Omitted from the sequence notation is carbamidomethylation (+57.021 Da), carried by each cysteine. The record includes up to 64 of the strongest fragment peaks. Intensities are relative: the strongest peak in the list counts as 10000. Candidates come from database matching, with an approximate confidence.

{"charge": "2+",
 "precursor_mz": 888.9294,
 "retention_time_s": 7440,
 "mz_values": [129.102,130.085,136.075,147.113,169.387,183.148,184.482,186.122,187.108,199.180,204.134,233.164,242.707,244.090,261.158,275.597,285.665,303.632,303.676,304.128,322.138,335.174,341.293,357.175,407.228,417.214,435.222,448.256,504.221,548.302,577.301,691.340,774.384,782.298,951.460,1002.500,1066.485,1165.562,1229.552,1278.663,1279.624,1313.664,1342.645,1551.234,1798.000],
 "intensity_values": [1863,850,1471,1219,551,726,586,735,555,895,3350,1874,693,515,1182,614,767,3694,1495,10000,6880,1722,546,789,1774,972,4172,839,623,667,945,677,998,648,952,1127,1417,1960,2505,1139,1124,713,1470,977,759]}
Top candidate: SSFIIYDIM(ox)NELMGK
Estimated confidence: 0.99
Mods: oxidation on M9
Theoretical neutral mass: 1775.8474 Da
Error: -1.8 ppm
Share of listed intensity explained: 72%
Bond coverage: 11 of 14
Organism: Homo sapiens
Precursor neutral mass: 1775.844 Da
Labelled peaks:
129.102 → y1-H2O
130.085 → y1-NH3
136.075 → Y immonium
147.113 → y1
186.122 → y2-H2O
187.108 → y2-NH3
204.134 → y2
233.164 → internal FI-CO
244.090 → internal NE
261.158 → internal FI
304.128 → b3-H2O
322.138 → b3
335.174 → y3
357.175 → internal NEL
407.228 → a4
417.214 → b4-H2O
435.222 → b4
448.256 → y4
548.302 → b5
577.301 → y5
691.340 → y6
774.384 → y7-CH4SO
951.460 → y8
1066.485 → y9
1229.552 → y10
1342.645 → y11

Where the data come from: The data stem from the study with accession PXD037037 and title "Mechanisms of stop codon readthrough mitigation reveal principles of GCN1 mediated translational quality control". Organisms in this study: Caenorhabditis elegans and Homo sapiens. Digested with trypsin. Run on Q Exactive HF, fragmented with HCD.